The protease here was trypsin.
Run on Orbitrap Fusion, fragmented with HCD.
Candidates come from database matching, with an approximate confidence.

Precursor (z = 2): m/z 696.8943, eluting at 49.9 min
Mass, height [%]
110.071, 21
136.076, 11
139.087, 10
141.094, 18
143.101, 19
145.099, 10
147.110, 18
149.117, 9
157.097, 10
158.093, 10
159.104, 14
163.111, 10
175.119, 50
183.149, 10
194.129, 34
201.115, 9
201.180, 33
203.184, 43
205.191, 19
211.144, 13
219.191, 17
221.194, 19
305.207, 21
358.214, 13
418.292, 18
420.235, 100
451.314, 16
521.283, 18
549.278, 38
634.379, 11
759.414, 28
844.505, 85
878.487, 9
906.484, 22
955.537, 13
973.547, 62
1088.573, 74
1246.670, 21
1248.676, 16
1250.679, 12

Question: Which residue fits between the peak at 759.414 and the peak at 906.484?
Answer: The match is phenylalanine (F): gap 147.070, residue mass 147.068.

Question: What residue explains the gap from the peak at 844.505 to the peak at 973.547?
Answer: The difference is 129.042, which corresponds to glutamate (E), residue mass 129.043.

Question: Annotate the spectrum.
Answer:
y1 175.119
y5 634.379
y7 844.505
y8 973.547
b1 420.235
b2 549.278
b4 759.414
b5 906.484
y1-NH3 158.093
y8-H2O 955.537
a2 521.283
a5 878.487
int PL-CO 183.149
int PL 211.144
int PLF 358.214

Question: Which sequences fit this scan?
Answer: [iTRAQ8plex]-DEPLFLQAR
ID confidence: almost certain, 98%